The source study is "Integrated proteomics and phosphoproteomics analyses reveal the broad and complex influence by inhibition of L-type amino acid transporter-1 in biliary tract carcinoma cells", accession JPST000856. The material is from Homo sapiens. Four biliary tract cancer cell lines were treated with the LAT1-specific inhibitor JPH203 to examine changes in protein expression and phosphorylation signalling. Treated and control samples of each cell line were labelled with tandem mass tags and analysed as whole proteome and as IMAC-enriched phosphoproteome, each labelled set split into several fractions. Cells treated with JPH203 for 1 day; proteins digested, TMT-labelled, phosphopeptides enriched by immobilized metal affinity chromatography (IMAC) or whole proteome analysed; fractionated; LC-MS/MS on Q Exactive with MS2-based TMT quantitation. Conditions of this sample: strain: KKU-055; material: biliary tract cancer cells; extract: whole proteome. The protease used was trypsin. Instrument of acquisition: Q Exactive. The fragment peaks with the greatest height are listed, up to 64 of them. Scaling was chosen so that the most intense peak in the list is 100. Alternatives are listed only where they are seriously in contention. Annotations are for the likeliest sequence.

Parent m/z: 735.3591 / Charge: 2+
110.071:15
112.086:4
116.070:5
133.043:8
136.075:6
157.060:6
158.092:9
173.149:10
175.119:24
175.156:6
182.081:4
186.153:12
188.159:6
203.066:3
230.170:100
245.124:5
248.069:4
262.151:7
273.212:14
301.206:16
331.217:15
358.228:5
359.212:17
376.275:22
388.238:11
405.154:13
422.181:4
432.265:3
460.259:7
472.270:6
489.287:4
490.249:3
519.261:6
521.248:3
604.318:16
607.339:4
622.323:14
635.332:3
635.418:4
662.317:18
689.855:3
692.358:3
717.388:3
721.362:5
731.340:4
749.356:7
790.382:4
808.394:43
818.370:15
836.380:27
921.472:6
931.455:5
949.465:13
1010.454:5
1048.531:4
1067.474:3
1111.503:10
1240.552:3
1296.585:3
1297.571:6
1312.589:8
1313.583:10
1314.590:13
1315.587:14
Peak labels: 175.119 -> y_1 +R; 262.151 -> y_2 +S; 422.181 -> y_3 +C[Carbamidomethyl]; 521.248 -> y_4 +V; 721.362 -> y_6 +SL; 808.394 -> y_7 +S; 1010.454 -> y_9 +SD; 1111.503 -> y_10 +T; 359.212 -> b_1 +[TMT6plex]-E; 460.259 -> b_2 +T; 662.317 -> b_4 +SD; 749.356 -> b_5 +S; 836.380 -> b_6 +S; 949.465 -> b_7 +L; 1048.531 -> b_8 +V; 158.092 -> y_1-NH3; 245.124 -> y_2-NH3; 405.154 -> y_3-NH3; 790.382 -> y_7-H2O; 731.340 -> b_5-H2O; 818.370 -> b_6-H2O; 931.455 -> b_7-H2O; 331.217 -> a_1; 432.265 -> a_2; 921.472 -> a_7; 203.066 -> internal-SD; 248.069 -> internal-C[Carbamidomethyl]S; 112.086 -> R-NH3 immonium; 133.043 -> C(cam) immonium; 230.170 -> whole tag
Peptide candidates:
#1 [TMT6plex]-ETSDSSLVC[Carbamidomethyl]SR (very high)
Monoisotopic mass: 1468.7031 Da
Taxon: Homo sapiens
Order not fixed by the main ion series: S3-D4